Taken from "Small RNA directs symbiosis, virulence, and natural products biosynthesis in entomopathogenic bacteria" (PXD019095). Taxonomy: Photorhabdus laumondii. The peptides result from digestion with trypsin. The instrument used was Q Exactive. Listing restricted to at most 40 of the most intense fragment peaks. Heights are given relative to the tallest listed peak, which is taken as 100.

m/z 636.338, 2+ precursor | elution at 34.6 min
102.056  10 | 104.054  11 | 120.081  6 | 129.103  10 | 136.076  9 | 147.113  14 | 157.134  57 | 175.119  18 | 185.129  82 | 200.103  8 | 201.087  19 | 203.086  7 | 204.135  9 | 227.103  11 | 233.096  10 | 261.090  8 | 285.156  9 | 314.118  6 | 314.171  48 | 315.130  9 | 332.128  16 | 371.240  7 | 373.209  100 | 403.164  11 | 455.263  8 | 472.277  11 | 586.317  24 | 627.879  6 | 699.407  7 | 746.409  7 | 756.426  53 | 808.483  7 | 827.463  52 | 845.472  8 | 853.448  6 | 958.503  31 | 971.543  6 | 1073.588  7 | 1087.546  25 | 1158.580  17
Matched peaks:
ion	m/z
immonium E	102.056
immonium M	104.054
y1-H2O	129.103
y1	147.113
a2	157.134
b2	185.129
int AE	201.087
int MA	203.086
int PE	227.103
int EM-CO	233.096
int EM	261.090
int GIN	285.156
int AEM-H2O	314.118
b3	314.171
int AEM	332.128
y3	373.209
int AEMA	403.164
y4	472.277
y5	586.317
y6	699.407
y7	756.426
y8	827.463
y9	958.503
y10	1087.546
y11	1158.580
Sequence: IAEMAGINVPEK - 99%
Modifications: none
Formula: C55H94N14O18S
Cleavages seen: 10 of 11
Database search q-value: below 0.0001
Likely interfering peptide: AQDIVSLDVQGK [z=2] - b2 200.103, y2 204.135, b3 315.130, y7 746.409, y8 845.472, y10 1073.588